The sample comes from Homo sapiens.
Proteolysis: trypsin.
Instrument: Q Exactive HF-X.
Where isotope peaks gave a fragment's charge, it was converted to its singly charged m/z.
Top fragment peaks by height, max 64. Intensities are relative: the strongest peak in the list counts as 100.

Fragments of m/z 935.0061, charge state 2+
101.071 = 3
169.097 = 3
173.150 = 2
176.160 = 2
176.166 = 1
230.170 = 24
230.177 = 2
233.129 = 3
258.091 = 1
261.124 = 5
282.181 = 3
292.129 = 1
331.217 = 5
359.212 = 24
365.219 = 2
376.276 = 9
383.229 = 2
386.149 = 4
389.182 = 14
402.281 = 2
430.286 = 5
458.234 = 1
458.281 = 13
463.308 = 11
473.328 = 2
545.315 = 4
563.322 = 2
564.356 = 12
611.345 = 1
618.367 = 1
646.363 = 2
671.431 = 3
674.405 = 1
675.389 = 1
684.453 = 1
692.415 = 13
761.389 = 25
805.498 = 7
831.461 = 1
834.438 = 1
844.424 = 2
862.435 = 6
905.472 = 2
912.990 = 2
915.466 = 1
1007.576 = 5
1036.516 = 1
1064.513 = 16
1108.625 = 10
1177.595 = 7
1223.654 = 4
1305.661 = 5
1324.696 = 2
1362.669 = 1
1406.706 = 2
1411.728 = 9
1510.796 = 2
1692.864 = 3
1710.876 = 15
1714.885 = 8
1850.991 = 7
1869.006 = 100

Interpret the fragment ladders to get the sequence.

From precursor m/z 935.0061 and charge 2+, the neutral mass comes to 1867.998 Da.

y ions read from the C-terminal end; the starting point is water plus a proton (19.018):
y1 376.276: +357.258 = K(+229.16)
y2 463.308: +87.032 = S
y3 564.356: +101.048 = T
y4 692.415: +128.059 = Q
y5 805.498: +113.083 = L/I
y7 1007.576: +202.078 = a gap that fits A + M, or D + S, or T + T (order open)
y8 1108.625: +101.049 = T
y9 1223.654: +115.029 = a mass that would fit D
y10 1324.696: +101.042 = T
y11 1411.728: +87.032 = S
y12 1510.796: +99.068 = V
What is left from the last y ion to MH+: 358.21 = E with the terminal +229.16

b-ion series, N-terminus onward, starting at 1.007 (a proton):
b1 359.212: +358.205 = E with the terminal +229.16
b2 458.281: +99.069 = V
b3 545.315: +87.034 = S
b4 646.363: +101.048 = T
b5 761.389: +115.026 = a mass that would fit D
b6 862.435: +101.046 = T
b8 1064.513: +202.078 = a gap that fits A + M, or D + S, or T + T (order open)
b9 1177.595: +113.082 = L/I
b10 1305.661: +128.066 = Q
b11 1406.706: +101.045 = T
Going from the last b ion to the whole peptide (MH+ minus water): 444.29 = a gap that fits K(+229.16) + S (order open)

From these steps alone: [TMT6plex]-EVST[115.026 Da]T[202.078 Da]LQTSK[TMT6plex]. L = Leu or Ile.

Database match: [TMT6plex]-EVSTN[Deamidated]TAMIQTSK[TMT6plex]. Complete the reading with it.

115.026: N[Deamidated], 115.027 by calculation
202.078: AM, 202.078 by calculation
Calculated mass 1867.997 Da; observed 1867.998 Da.

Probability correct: 0.99
Peaks accounted for:
| m/z | ion |
|---|---|
| 1869.006 | precursor |
| 761.389 | b5 |
| 359.212 | b1 |
| 230.170 | whole tag |
| 1064.513 | b8 |
| 458.281 | b2 |
| 692.415 | y4 |
| 564.356 | y3 |
| 463.308 | y2 |
| 1108.625 | y8 |
| 1411.728 | y11 |
| 376.276 | y1 |
| 805.498 | y5 |
| 1177.595 | b9 |
| 862.435 | b6 |
| 331.217 | a1 |
| 430.286 | a2 |
| 1007.576 | y7 |
| 1305.661 | b10 |
| 545.315 | b3 |
| 1223.654 | y9 |
| 101.071 | Imm-Q |
| 1324.696 | y10 |
| 1406.706 | b11 |
| 646.363 | b4 |
| 1510.796 | y12 |
| 844.424 | b6-H2O |
| 674.405 | y4-H2O |
| 618.367 | a4 |
| 915.466 | b7-H2O |
| 1036.516 | a8 |
| 675.389 | y4-NH3 |
| 834.438 | a6 |